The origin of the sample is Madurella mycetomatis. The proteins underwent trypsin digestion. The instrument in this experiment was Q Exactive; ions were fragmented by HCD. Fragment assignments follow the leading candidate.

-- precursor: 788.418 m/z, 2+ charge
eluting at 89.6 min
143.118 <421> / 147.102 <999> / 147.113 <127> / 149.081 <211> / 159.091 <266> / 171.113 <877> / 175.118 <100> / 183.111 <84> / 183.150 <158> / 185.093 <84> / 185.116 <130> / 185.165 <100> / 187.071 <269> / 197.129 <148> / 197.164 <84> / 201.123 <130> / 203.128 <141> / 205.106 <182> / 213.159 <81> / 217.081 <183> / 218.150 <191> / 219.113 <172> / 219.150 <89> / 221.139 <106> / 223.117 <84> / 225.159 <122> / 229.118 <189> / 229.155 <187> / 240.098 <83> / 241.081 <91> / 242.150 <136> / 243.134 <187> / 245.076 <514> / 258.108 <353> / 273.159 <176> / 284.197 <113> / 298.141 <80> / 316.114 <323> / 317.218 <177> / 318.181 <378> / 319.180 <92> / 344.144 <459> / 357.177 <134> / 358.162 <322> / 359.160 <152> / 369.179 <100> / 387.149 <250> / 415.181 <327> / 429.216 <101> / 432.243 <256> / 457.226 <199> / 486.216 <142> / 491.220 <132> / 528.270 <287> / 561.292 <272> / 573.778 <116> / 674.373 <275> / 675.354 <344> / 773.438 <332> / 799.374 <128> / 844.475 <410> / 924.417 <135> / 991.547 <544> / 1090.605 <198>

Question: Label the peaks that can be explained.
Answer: 143.12 is a2; 147.11 is y1; 171.11 is b2; 201.12 is y2-NH3; 218.15 is y2; 242.15 is b3; 258.11 is int AAD; 284.20 is int AVL; 316.11 is int ADE; 317.22 is y3; 318.18 is int VFA; 344.14 is int DEV; 357.18 is b4; 358.16 is int LED; 387.15 is int AADE; 415.18 is int ADEV; 432.24 is y4; 457.23 is int VLED; 486.22 is b5; 561.29 is y5; 674.37 is y6; 773.44 is y7; 844.48 is y8; 991.55 is y9; 1090.61 is y10

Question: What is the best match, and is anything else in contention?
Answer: VAADEVFAVLEDVAK
Assignment confidence: 99%

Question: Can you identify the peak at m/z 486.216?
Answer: That peak, m/z 486.216, is b5: the first 5 residues (VAADE), charge 1+.

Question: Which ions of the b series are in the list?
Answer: b2, b3, b4 and b5.

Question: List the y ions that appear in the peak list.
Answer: y1, y2, y3, y4, y5, y6, y7, y8, y9 and y10.

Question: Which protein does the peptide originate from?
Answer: Calcium-transporting ATPase (MMYC01_205437, A0A175W4E8), residues 323 to 337.